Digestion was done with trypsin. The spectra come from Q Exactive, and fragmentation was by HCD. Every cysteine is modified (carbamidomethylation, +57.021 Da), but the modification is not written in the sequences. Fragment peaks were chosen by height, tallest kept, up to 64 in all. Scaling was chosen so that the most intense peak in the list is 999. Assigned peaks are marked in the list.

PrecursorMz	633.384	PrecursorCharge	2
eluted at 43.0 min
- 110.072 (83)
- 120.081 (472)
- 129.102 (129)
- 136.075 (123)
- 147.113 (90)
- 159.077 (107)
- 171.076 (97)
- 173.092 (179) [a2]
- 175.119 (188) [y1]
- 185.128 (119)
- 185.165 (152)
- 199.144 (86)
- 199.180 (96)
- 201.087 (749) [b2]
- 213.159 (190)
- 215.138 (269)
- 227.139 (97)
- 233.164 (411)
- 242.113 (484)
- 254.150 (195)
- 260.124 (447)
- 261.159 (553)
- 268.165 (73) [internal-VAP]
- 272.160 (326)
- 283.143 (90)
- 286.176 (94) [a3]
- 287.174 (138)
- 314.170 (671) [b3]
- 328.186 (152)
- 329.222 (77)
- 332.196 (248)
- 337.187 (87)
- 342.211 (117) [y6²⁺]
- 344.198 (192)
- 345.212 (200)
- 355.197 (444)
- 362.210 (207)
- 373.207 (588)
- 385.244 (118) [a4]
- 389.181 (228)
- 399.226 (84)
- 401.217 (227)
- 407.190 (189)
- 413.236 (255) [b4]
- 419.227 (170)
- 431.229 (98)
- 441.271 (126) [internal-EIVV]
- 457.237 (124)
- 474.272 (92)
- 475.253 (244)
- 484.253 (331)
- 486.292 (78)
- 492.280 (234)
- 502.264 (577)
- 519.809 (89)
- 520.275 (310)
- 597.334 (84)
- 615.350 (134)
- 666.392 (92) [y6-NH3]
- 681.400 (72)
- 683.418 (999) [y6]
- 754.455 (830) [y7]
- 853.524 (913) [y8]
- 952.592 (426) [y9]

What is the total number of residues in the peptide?
12 residues long.

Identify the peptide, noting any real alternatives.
{"AEIVVAPAVLQR": 0.99}

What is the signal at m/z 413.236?
What appears at m/z 413.236 is b4, namely the first 4 residues (AEIV), charge 1+.

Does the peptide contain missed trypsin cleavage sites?
None present.